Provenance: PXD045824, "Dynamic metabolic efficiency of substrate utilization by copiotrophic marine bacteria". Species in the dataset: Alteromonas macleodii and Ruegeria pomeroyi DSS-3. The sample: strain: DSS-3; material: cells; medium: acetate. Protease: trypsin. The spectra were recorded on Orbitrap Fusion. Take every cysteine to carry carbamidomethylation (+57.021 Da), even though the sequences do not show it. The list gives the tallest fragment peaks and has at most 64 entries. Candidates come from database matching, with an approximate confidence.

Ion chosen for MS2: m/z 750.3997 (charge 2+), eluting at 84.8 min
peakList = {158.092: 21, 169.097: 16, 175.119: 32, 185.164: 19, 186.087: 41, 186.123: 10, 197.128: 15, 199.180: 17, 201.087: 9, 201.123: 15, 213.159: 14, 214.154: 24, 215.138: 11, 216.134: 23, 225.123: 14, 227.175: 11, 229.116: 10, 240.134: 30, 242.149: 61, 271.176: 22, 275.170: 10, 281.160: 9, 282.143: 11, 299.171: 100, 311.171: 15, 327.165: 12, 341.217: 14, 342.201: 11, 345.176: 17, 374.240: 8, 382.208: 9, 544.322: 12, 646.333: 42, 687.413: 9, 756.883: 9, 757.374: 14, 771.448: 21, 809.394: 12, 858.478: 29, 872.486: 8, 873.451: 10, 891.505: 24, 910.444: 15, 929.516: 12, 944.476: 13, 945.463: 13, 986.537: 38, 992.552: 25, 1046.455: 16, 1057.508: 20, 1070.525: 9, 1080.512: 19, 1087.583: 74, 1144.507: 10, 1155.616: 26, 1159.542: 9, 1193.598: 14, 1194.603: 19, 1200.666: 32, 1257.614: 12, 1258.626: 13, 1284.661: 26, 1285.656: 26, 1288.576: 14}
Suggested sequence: SKEYTGFTLQGLR (90%)
PTMs: none
Elemental formula: C67H106N18O21
Calculated mass: 1498.7780 Da
Bond coverage: 6 of 12
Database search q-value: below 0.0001
Organism: Ruegeria pomeroyi
Peak labels:
158.092 → y1-NH3
175.119 → y1
216.134 → b2
271.176 → y2-NH3
327.165 → b3-H2O
345.176 → b3
687.413 → y6
891.505 → y8
992.552 → y9
1155.616 → y10
1284.661 → y11
1285.656 → y11+i
Probably mixed in: NALITGASGGIGGAIAR, charge 2, m/z 749.92; its peaks: b2 186.087, b3 299.171, y6 544.322, y9 771.448, y10 858.478, y11 929.516, y12 986.537, y13 1087.583, y14 1200.666